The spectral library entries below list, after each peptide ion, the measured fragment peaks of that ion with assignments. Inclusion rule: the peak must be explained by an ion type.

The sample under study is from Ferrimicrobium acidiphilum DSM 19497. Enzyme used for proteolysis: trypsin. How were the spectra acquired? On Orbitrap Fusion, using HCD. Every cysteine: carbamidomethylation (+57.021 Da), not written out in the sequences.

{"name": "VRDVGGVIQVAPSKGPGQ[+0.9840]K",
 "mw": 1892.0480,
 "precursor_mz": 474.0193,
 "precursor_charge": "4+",
 "ms2": [[683.384, 1000, "b7"], [584.316, 596, "b6"], [540.792, 491, "y11-NH3++"], [400.219, 475, "y8++"], [799.433, 437, "y8"], [655.389, 335, "a7"], [870.470, 276, "y9"], [540.297, 239, "y11-H2O++"], [435.738, 205, "y9++"], [549.302, 194, "y11++"], [605.844, 158, "y12++"], [242.149, 143, "int. IQ"], [485.271, 133, "y10++"], [796.469, 130, "b8"], [969.539, 130, "y10"], [487.251, 119, "y5"], [702.379, 95, "y7"], [404.230, 81, "y12+++"], [924.526, 65, "b9"], [200.139, 58, "int. QV-CO"], [228.134, 54, "int. QV"], [768.475, 51, "a8"], [556.320, 47, "a6"], [615.345, 47, "y6"], [341.217, 46, "int. VIQ"], [527.294, 44, "b5"], [430.229, 41, "y4"], [171.112, 31, "int. VA"], [313.186, 31, "int. PSK"], [470.273, 30, "b4"], [781.425, 28, "y8-H2O"], [391.213, 27, "y8-H2O++"]]}
Estimated probability: 0.95